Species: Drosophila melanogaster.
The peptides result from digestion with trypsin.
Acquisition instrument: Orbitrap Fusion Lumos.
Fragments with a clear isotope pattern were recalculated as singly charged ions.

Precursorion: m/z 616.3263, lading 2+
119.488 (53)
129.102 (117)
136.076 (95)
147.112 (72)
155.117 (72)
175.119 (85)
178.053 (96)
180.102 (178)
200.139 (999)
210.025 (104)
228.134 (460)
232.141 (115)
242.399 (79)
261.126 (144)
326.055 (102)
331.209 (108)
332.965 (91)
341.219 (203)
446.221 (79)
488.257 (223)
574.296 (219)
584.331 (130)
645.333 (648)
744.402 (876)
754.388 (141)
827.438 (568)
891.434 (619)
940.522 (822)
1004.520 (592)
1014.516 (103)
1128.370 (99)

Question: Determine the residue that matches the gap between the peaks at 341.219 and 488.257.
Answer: Gap of 147.038 observed, consistent with residue mass 147.035 for methionine (M) with oxidation.

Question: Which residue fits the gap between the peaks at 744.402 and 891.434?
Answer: The separation is 147.032, consistent with methionine (M) with oxidation at residue mass 147.035.

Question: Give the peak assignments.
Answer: y1 +R = 175.12, y2 +G = 232.14, y3 +V = 331.21, y5 +NE = 574.30, y6 +A = 645.33, y7 +V = 744.40, y8 +M[+15.9949] = 891.43, y8++ = 446.22, y9 +L = 1004.52, b2 +NI = 228.13, b3 +L = 341.22, b4 +M[+15.9949] = 488.26, y8-CH4SO = 827.44, y9-CH4SO = 940.52, b7-H2O = 754.39, a2 = 200.14, parent-CH4SO++ = 584.33, internal LM[+15.9949] = 261.13

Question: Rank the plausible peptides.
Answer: NILM[+15.9949]VANEVGR 0.99

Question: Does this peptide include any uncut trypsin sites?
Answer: Missed cleavages: none.

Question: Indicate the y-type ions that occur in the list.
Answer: y1, y2, y3, y5, y6, y7, y8 and y9.

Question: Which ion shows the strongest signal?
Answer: mz=200.139; ion=a2; description=the first 2 residues (NI), charge 1+, minus CO